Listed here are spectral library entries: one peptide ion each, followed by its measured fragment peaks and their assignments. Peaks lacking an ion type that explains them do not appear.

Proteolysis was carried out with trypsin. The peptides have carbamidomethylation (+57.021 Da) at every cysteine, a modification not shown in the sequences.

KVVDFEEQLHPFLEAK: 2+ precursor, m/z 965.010
147.113 10 y1
218.150 24 y2
228.171 6 b2
245.129 8 int PF
314.171 7 int VVD
327.238 11 b3
329.182 21 y3-H2O
347.191 11 y3
442.266 20 b4
460.272 11 y4
487.256 9 int PFLE
558.292 8 int PFLEA
597.324 6 y10-H2O(2+)
704.399 100 y6
823.441 7 y7-H2O
841.456 36 y7
1065.554 7 y9-NH3
1082.605 10 y9
1088.553 8 b9
1197.627 7 a10
1207.612 8 b10-H2O
1225.640 49 b10
1487.744 29 y12
1602.778 8 y13
1701.865 12 y14
Match confidence: 0.99

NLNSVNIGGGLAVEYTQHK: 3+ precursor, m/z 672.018
147.113 9 y1
159.113 3 int SV-CO
187.108 4 int SV
200.139 100 a2
202.082 10 int NS
211.108 10 b2-NH3
214.118 4 int VN
228.134 40 b2
242.150 8 int GLA
283.140 8 int NSV-H2O
284.171 11 y2
301.150 12 int NSV
325.150 8 b3-NH3
342.177 9 b3
411.197 4 b4-H2O
415.193 9 int NSVN
513.278 13 y4
676.343 16 y5
787.377 5 y6-H2O
805.380 22 y6
904.446 17 y7
975.487 20 y8
1145.574 4 y10
1202.610 9 y11
1259.640 43 y12
1372.737 4 y13
1486.749 4 y14
Match confidence: 0.99

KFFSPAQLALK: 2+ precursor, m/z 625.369
101.071 10 imm. Q
101.107 9 a1
120.081 23 imm. F
129.102 100 y1-H2O
130.086 13 y1-NH3
147.113 20 y1
260.197 8 y2
276.170 5 b2
297.156 8 int PAQ
331.233 6 y3
481.277 5 int PAQLA
740.466 15 y7
827.497 9 y8
974.564 17 y9
1121.624 7 y10
Match confidence: 0.99